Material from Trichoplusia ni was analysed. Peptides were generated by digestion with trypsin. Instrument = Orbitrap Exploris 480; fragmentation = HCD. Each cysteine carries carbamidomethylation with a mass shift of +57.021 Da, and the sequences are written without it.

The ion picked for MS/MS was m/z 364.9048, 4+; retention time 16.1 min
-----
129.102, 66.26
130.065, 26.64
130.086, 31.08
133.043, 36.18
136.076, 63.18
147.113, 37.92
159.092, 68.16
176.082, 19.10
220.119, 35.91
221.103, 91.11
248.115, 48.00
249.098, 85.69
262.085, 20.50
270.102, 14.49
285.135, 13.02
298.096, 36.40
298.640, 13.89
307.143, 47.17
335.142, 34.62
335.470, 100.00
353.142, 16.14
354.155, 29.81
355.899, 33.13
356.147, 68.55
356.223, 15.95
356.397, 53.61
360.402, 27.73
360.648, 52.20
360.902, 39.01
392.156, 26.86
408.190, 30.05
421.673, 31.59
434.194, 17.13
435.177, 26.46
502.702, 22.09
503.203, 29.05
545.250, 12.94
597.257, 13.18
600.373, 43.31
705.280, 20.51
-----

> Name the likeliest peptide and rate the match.
1. QHWYHCHTCK (99%)

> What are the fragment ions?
{"129.102": "y1-H2O", "130.086": "y1-NH3", "133.043": "imm(C(cam))", "136.076": "imm(Y)", "147.113": "y1", "159.092": "imm(W)", "248.115": "b2-H2O", "249.098": "b2-NH3", "262.085": "internal TC", "270.102": "internal HC-CO", "298.096": "internal HC", "307.143": "y2", "353.142": "y5++", "360.402": "p-H2O++++", "360.648": "p-NH3++++", "360.902": "p-NH3++++ M+1", "408.190": "y3", "421.673": "y6++", "434.194": "b3-H2O", "435.177": "b3-NH3", "503.203": "y7++", "545.250": "y4", "597.257": "b4-H2O", "705.280": "y5"}

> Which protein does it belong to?
Protein purity of essence (LOC113494523, A0A7E5VK81), residues 1754 to 1763.